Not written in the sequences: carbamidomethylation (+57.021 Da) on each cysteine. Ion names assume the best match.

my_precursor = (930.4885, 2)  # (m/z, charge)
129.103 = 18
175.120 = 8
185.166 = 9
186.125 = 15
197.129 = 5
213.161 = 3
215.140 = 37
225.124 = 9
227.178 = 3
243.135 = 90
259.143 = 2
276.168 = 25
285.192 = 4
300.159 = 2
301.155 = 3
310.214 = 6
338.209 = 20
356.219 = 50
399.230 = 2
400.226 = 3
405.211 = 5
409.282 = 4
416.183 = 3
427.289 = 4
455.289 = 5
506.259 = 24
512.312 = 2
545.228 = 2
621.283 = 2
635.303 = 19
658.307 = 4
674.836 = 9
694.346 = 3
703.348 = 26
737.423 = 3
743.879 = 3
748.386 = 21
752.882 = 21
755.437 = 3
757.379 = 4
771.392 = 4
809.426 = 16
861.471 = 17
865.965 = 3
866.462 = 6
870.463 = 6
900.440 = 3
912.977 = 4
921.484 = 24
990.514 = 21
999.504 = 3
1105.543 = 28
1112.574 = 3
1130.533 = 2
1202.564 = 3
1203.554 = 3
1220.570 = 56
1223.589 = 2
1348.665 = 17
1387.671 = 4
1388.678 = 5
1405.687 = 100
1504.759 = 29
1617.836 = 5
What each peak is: [(175.12, "y1 +R"), (276.17, "y2 +T"), (405.21, "y3 +E"), (506.26, "y4 +T"), (635.30, "y5 +E"), (748.39, "y6 +L"), (861.47, "y7 +L"), (990.51, "y8 +E"), (1105.54, "y9 +D"), (1220.57, "y10 +D"), (1348.67, "y11 +K"), (674.84, "y11 2+"), (1405.69, "y12 +G"), (703.35, "y12 2+"), (1504.76, "y13 +V"), (752.88, "y13 2+"), (1617.84, "y14 +L"), (809.43, "y14 2+"), (865.97, "y15 2+ +L"), (243.14, "b2 +EL"), (356.22, "b3 +L"), (455.29, "b4 +V"), (512.31, "b5 +G"), (755.44, "b7 +KD"), (870.46, "b8 +D"), (999.50, "b9 +E"), (259.14, "y2-NH3"), (1202.56, "y10-H2O"), (1203.55, "y10-NH3"), (1387.67, "y12-H2O"), (694.35, "y12-H2O 2+"), (743.88, "y13-H2O 2+"), (225.12, "b2-H2O"), (338.21, "b3-H2O"), (737.42, "b7-H2O"), (215.14, "a2"), (921.48, "prec-H2O 2+"), (185.17, "LV-CO internal"), (186.13, "GK internal"), (213.16, "LV internal"), (227.18, "LL internal"), (285.19, "VGK internal"), (416.18, "GKDD internal"), (866.46, "y15 2+ iso1"), (1388.68, "y12-H2O iso1")]
Sequence: ELLVGKDDELLETETR
Reliability: 99%
Modifications: none | Theoretical neutral mass: 1858.9524 Da | Error: +5.4 ppm | Matched intensity: 91% | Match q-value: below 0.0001 | Observed mass: 1858.962 Da

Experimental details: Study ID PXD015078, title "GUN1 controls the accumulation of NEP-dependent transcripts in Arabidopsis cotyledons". Taxon: Arabidopsis thaliana. Sample conditions: strain: Col-0; genotype: wild type; material: seedlings (cotyledons); treatment: none (no lincomycin); time: 6 days after sowing; extract: soluble protein fraction. Digestion enzyme: trypsin. Measurements were performed with Q Exactive as the instrument.